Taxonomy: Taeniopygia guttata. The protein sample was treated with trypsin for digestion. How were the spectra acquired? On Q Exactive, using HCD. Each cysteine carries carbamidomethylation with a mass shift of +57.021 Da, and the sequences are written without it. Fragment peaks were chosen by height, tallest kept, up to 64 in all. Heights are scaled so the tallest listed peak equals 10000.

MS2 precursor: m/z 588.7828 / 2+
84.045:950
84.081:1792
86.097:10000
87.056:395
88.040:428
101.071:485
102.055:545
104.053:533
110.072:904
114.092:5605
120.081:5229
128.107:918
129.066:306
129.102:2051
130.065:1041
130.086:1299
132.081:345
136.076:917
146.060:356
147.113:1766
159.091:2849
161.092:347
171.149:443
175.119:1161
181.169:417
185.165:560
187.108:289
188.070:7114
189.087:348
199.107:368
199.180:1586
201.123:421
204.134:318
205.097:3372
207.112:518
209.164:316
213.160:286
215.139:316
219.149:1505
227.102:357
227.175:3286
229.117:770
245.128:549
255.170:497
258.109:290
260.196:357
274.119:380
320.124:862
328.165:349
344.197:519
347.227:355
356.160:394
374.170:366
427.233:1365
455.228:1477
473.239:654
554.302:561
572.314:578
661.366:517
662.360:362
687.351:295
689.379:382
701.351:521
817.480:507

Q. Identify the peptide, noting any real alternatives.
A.
  EPFVVEVGDW	confident, 99%

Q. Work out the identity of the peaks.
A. 84.045 imm E-H2O, 88.040 imm D, 102.055 a1, 120.081 imm F, 159.091 imm W, 199.107 a2, 205.097 y1, 227.102 b2, 320.124 y2, 344.197 int PFV, 356.160 b3-H2O, 374.170 b3, 455.228 b4-H2O, 473.239 b4, 554.302 b5-H2O, 572.314 b5, 701.351 b6

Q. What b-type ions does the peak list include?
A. b2, b3, b4, b5 and b6.